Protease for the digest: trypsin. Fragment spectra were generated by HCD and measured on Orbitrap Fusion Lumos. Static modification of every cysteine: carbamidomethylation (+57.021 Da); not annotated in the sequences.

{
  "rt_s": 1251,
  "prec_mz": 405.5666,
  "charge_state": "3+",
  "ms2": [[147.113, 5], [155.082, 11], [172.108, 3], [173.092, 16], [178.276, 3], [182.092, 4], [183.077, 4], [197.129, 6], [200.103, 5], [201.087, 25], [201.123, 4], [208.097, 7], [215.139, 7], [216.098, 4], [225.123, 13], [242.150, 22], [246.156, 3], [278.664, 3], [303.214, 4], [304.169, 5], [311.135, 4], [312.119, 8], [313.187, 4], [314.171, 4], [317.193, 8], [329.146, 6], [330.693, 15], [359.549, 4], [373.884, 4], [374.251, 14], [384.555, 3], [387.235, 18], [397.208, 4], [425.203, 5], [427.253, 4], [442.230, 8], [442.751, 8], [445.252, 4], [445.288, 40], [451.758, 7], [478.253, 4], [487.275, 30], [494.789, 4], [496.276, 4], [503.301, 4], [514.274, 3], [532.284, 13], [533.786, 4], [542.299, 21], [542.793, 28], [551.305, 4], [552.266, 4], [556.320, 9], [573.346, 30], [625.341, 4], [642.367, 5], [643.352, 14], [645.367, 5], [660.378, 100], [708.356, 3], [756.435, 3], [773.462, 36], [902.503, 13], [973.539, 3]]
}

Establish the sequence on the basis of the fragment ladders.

Charge 3+ and m/z 405.5666 put the neutral mass of the precursor at 1213.678 Da.

For the y series, read from the C-terminus and start from water plus a proton (19.018):
y1 147.113: +128.095 = K
y2 303.214: +156.101 = R
y3 374.251: +71.037 = A
y4 445.288: +71.037 = A
y5 573.346: +128.058 = Q
y6 660.378: +87.032 = S
y7 773.462: +113.084 = L/I
y8 902.503: +129.041 = E
y9 973.539: +71.036 = A
Whole peptide (MH+) minus the last y ion: 241.15 = a gap, perhaps L/I + Q

b ladder, read from the N-terminal end, beginning with a proton (1.007):
b2 242.150: +241.143 = a gap, perhaps L/I + Q
b3 313.187: +71.037 = A
b4 442.230: +129.043 = E

Sequence with mass gaps: [241.143]AELSQAARK. L stands for leucine or isoleucine, which have the same mass.

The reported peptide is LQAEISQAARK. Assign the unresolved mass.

- LQ: calculated 241.143, observed 241.143
Total: 1213.678 Da calculated, 1213.678 Da from the precursor.

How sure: confident
Fragment ions:
mz,ion
147.113,y1
172.108,internal QA-28
173.092,internal AE-28
183.077,internal AE-18
200.103,internal QA
201.087,internal AE
201.123,internal IS
216.098,internal SQ
225.123,b2-17
242.150,b2
278.664,y5-17^2
303.214,y2
311.135,internal QAE-18
313.187,b3
314.171,internal AEI
329.146,internal QAE
330.693,y6^2
374.251,y3
387.235,y7^2
425.203,b4-17
442.230,b4
442.751,y8-18^2
445.288,y4
451.758,y8^2
487.275,y9^2
542.299,y10-18^2
542.793,y10-17^2
551.305,y10^2
556.320,y5-17
573.346,y5
642.367,y6-18
643.352,y6-17
660.378,y6
756.435,y7-17
773.462,y7
902.503,y8
973.539,y9